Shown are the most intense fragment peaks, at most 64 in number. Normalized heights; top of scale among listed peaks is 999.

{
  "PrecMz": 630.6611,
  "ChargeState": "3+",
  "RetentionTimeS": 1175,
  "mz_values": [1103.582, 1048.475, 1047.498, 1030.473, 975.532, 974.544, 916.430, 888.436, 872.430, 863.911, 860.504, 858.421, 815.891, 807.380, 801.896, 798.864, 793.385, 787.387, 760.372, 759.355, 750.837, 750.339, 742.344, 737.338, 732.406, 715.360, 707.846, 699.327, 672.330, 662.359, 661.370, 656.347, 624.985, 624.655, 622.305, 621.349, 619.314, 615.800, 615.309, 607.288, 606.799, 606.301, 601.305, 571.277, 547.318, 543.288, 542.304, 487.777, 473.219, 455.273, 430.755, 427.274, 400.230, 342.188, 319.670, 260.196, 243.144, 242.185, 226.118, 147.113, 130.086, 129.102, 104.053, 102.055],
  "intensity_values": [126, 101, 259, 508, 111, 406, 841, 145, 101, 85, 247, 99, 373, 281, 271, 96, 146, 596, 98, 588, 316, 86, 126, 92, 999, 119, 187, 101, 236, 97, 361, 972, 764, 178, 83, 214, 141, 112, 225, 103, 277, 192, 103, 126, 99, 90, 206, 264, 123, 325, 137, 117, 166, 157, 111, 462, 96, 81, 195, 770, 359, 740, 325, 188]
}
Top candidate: RGQISNMENKANACILK
Estimated confidence: confident, 99%
Monoisotopic mass: 1888.9611 Da | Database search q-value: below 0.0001 | Protein: Elongation factor G (fusA, B2UMU2) | Position in protein: 650-666 | Species: Akkermansia muciniphila | Order not shown by the fragments: R1-Q3
Peak assignments:
102.055 → E immonium
104.053 → M immonium
129.102 → y1-H2O
130.086 → y1-NH3
147.113 → y1
242.185 → y2-H2O
243.144 → int. NK
260.196 → y2
319.670 → b6-H2O++
342.188 → b3
427.274 → a4
430.755 → y8++
455.273 → b4
487.777 → y9++
542.304 → b5
543.288 → y10-H2O++
571.277 → b10-NH3++
606.301 → b11-H2O++
606.799 → b11-H2O++ M+1
615.309 → b11++
624.655 → precursor-H2O+++
624.985 → precursor-NH3+++
656.347 → b6
661.370 → y6
672.330 → b12++
699.327 → b13-NH3++
707.846 → b13++
732.406 → y7
750.339 → b14-H2O++
750.837 → b14-NH3++
759.355 → b14++
787.387 → b7
807.380 → b15-NH3++
815.891 → b15++
860.504 → y8
872.430 → b16++
888.436 → a8
916.430 → b8
974.544 → y9
1030.473 → b9
1103.582 → y10

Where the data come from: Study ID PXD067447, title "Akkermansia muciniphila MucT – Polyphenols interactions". The sample is from Akkermansia muciniphila ATCC BAA-835. Experimental condition: strain: MucT (ATCC BAA-835); material: cells; medium: basal medium; treatment: vehicle control; time: 12 h. For digestion, trypsin was used. MS instrument: Orbitrap Exploris 480 | fragmentation: HCD.